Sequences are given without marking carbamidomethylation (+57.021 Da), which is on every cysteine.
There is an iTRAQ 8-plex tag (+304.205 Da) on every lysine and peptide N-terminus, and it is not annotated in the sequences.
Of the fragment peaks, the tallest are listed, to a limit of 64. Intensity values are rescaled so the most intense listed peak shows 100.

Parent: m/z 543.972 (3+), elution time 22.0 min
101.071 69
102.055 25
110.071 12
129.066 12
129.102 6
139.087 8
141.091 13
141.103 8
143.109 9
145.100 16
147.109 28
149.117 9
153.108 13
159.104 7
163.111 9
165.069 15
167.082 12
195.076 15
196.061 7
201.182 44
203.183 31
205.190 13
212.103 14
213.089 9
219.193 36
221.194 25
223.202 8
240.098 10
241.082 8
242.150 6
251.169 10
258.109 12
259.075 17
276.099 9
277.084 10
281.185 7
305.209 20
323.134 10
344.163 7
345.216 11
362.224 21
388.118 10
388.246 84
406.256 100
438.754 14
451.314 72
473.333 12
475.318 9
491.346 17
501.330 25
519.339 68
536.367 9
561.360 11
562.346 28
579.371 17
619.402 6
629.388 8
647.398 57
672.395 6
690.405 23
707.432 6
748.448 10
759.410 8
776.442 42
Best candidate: TIQEM[Oxidation]QQK (confidence 0.99)
Calculated mass: 1628.9017 Da
Share of listed intensity explained: 48%
Backbone bonds with an ion: 7 of 7
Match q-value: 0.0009
Stretches of unproven order: none
Matched peaks: 101.071: Q immonium, 102.055: E immonium, 305.209: intact tag, 406.256: b1, 451.314: y1, 491.346: a2, 501.330: b2-H2O, 519.339: b2, 561.360: y2-H2O, 562.346: y2-NH3, 579.371: y2, 619.402: a3, 629.388: b3-H2O, 647.398: b3, 690.405: y3-NH3, 707.432: y3, 748.448: a4, 759.410: b4-NH3, 776.442: b4

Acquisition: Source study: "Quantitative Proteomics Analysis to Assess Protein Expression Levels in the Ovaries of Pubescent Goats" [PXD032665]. The sample comes from Capra hircus. Recorded for this sample: strain: Anhui white goat; material: ovary; itraq mix: prepubertal and pubertal ovaries. Cleaved with trypsin. Instrument: Q Exactive HF.